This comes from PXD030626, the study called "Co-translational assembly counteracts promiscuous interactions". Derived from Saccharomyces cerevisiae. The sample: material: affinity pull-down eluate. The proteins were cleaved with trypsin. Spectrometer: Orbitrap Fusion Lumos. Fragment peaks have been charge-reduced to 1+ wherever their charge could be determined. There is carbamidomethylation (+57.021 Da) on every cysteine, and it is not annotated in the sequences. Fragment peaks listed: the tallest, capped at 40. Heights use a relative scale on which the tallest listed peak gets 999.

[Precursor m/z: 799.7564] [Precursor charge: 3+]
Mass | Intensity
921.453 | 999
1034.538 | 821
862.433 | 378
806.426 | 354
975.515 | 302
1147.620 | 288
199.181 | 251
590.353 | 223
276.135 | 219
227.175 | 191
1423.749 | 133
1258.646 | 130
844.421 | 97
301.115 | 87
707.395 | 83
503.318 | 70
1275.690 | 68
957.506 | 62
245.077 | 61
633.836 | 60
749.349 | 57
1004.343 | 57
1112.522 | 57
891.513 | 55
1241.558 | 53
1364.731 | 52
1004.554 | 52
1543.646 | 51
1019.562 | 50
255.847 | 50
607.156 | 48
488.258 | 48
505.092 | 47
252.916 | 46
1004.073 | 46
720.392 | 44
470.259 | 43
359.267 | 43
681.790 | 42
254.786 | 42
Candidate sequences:
#1 IIYTAGGDAIFQLIDSESGSVLK, probability 99%
Modifications: none
Formula: C108H173N25O36
Precursor error: -0.1 ppm
Share of listed intensity explained: 79%
Cleavages seen: 11 of 22
Organism: Saccharomyces cerevisiae
Precursor neutral mass: 2396.247 Da
Stretches of unproven order: Y3-A9, S16-E17, G19-S20, V21-K23
Fragment ions: 199.181 [a2+] | 227.175 [b2+] | 276.135 [int FQ] | 301.115 [int AGGD] | 359.267 [y3+] | 470.259 [int QLID] | 503.318 [y5+] | 590.353 [y6+] | 806.426 [y8+] | 844.421 [b9-H2O+] | 862.433 [b9+] | 921.453 [y9+] | 957.506 [b10-H2O+] | 975.515 [b10+] | 1034.538 [y10+] | 1147.620 [y11+] | 1258.646 [y12-NH3+] | 1275.690 [y12+]